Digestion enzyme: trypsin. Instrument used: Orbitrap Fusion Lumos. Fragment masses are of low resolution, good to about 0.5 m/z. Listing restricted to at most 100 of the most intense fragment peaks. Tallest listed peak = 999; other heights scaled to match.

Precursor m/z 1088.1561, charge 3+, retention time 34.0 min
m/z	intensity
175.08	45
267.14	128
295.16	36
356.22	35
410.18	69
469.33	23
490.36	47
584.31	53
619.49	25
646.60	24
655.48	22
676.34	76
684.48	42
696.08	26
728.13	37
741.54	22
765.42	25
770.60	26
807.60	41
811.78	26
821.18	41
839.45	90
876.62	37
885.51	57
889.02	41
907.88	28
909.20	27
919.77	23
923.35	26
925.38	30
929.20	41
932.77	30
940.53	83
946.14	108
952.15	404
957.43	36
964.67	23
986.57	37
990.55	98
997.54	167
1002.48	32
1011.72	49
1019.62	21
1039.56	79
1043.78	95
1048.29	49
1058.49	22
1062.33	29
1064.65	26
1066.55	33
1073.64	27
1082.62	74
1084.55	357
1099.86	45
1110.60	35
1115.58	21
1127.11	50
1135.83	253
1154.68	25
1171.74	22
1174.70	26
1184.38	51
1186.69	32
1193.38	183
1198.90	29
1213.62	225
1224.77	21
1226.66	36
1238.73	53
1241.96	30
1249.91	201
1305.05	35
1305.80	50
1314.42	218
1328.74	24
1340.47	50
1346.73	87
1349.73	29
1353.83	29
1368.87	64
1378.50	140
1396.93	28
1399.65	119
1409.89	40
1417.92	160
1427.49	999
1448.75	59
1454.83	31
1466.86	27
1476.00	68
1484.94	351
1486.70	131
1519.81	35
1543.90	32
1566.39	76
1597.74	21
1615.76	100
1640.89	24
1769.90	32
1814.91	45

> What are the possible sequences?
MYDPEELDAIRDAKESWESGTYGETVDR 99%

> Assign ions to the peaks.
y(1) 175.08, a(2) 267.14, b(2) 295.16, b(3) 410.18, y(4) 490.36, y(5) 619.49, y(6) 676.34, b(6) 765.42, y(7) 839.45, b(15)++ 889.02, y(16)++ 907.88, y(8) 940.53, y(25)-H2O+++ or y(25)-NH3+++ 946.14, y(25)+++ 952.15, y(26)+++ 990.55, y(9) 997.54, y(18)++ 1043.78, y(10)-H2O 1066.55, y(10) 1084.55, y(20)++ 1135.83, y(21)++ 1193.38, y(11) 1213.62, y(22)++ 1249.91, y(23)++ 1314.42, y(12) 1399.65, y(25)++ 1427.49, b(12) 1448.75, y(26)++ 1484.94, y(13) 1486.70, b(13) 1519.81, y(27)++ 1566.39, y(14)-H2O 1597.74, y(14) 1615.76, y(16) 1814.91

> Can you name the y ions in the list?
y1, y4, y5, y6, y7, y8, y9, y10, y11, y12, y13, y14, y16, y18, y20, y21, y22, y23, y25, y26 and y27.